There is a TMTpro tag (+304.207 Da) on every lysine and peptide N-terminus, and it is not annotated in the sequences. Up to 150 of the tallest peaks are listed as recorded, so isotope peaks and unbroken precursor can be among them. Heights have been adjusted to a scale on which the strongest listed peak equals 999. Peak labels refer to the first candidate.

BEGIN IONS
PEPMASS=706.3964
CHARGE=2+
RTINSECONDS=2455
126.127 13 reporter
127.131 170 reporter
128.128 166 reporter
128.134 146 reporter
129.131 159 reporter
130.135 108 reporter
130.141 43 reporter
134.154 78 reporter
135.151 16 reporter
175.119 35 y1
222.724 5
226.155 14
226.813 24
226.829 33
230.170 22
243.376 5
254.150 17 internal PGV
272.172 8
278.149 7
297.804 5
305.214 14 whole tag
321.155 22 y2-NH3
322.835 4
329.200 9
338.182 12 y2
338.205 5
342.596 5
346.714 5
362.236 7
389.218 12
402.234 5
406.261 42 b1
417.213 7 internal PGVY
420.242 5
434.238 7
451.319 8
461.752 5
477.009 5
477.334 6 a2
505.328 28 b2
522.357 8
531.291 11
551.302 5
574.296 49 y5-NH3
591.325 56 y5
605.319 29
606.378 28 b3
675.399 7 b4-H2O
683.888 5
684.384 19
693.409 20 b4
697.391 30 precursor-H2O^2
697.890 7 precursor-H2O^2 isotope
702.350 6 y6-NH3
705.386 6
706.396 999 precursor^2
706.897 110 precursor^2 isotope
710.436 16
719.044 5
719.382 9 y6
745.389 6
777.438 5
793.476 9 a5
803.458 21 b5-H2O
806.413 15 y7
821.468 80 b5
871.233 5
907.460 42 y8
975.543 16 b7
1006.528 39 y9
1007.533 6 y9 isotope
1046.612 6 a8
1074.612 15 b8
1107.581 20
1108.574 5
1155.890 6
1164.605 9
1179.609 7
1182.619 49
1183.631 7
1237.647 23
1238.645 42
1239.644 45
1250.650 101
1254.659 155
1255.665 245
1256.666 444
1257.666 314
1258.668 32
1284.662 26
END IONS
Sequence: TVTSQPGVYR
Confidence in the match: very strong, 99%
Other contenders: none in contention
Calculated mass: 1410.7792 Da; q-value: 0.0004; Measured neutral mass: 1410.778 Da; Order not shown by the fragments: P6-G7

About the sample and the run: Proteins were digested with trypsin. Instrument | Orbitrap Fusion Lumos.